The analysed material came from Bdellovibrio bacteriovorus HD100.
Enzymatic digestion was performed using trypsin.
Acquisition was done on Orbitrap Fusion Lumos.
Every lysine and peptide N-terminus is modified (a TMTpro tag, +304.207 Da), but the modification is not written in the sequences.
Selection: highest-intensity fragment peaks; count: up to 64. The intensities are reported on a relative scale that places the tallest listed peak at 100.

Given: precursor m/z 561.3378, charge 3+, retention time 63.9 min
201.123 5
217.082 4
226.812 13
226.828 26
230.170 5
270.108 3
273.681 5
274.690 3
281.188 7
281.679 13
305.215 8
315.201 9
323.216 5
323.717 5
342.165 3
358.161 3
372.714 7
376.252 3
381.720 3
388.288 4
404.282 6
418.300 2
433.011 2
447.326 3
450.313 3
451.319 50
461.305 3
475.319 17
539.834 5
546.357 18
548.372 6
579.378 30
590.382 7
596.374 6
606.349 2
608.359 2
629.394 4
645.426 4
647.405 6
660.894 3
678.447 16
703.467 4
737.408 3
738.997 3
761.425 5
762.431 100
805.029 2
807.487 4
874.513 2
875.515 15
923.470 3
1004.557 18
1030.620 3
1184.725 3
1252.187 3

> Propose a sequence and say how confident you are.
GLATDIEVQK
Estimated confidence: near certain

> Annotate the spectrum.
mz,ion
451.319,y1+
579.378,y2+
678.447,y3+
807.487,y4+
660.894,y9++
475.319,b2+
546.357,b3+
647.405,b4+
762.431,b5+
875.515,b6+
1004.557,b7+
281.679,y2-NH3++
629.394,b4-H2O+
447.326,a2+
217.082,int(TD)
358.161,int(DIE)
305.215,whole tag

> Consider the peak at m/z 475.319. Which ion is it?
m/z: 475.319 | Ion: b2+ | Description: the first 2 residues (GL), charge 1+